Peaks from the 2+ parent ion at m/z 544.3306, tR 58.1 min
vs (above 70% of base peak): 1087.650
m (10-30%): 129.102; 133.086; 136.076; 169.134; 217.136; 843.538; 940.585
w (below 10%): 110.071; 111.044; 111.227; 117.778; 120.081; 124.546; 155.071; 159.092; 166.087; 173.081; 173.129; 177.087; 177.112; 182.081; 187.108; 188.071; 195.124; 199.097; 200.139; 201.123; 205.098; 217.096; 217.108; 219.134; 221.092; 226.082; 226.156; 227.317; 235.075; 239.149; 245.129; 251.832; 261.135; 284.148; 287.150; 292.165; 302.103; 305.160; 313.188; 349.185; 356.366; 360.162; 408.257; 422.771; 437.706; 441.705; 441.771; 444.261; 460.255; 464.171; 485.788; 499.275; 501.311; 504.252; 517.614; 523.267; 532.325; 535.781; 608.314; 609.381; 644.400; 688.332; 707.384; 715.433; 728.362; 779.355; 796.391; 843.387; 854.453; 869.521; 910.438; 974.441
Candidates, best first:
* FPKAPSKLTV | 99%
Calculated monoisotopic mass: 1086.6437 Da; Matched intensity: 43%; Bonds covered: 6 of 9; Protein match: FYN-binding protein 1 (FYB1, O15117)
Fragment matches: 120.081 -> immonium F | 201.123 -> y2-H2O | 217.136 -> a2 | 219.134 -> y2 | 245.129 -> b2 | 444.261 -> b4 | 485.788 -> b9++ | 644.400 -> y6 | 715.433 -> y7 | 843.538 -> y8 | 869.521 -> b8 | 940.585 -> y9 | 1087.650 -> prec

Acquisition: Sample species: Homo sapiens. Sample conditions: material: primary tumor tissue (colon); clinical group: colorectal adenocarcinoma; extract: HLA class I peptides (W6/32 immunoprecipitation). The experiment did not involve protease digestion of the sample. The mass spectrometer was Orbitrap Ascend.